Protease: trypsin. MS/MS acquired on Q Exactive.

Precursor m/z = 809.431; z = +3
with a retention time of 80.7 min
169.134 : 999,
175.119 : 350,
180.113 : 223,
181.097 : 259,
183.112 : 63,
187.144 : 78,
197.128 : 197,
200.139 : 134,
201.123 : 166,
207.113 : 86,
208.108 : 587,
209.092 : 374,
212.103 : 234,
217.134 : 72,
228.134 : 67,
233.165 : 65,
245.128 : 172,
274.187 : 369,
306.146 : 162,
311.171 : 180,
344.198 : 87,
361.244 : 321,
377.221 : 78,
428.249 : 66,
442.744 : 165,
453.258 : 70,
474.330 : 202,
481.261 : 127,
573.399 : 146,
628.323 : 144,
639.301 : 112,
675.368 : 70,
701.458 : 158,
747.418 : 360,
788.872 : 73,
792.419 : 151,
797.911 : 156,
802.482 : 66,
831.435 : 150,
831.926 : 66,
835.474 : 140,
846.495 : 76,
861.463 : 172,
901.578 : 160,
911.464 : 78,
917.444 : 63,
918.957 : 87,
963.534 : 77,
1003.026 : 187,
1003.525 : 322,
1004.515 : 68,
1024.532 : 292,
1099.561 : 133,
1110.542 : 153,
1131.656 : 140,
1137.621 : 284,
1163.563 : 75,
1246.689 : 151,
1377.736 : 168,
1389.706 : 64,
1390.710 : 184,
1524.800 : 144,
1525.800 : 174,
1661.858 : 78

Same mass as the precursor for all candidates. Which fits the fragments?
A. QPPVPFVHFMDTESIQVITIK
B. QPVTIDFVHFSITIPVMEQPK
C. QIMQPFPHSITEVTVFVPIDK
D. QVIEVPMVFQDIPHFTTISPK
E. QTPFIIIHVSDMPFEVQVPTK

A fits best. Matched ions (b and y): 12 for A, 0 for B, 1 for C, 1 for D and 0 for E.

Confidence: 0.99
Peak identities: y3 +TIK at 361.244; y4 +I at 474.330; y5 +V at 573.399; y6 +Q at 701.458; y8 +SI at 901.578; y10 +TE at 1131.656; y11 +D at 1246.689; y12 +M at 1377.736; y13 +F at 1524.800; y14 +H at 1661.858; y14²⁺ at 831.435; y17²⁺ +PFV at 1003.026; b2-H2O at 208.108; b2-NH3 at 209.092; b3-NH3 at 306.146; b7-H2O at 747.418; b8-H2O²⁺ at 442.744; b10-NH3 at 1163.563; b18-H2O²⁺ at 1024.532; internal-VPF at 344.198; internal-SIQV at 428.249; internal-PFVHF at 628.323; y17²⁺ 13C at 1003.525; y13 13C at 1525.800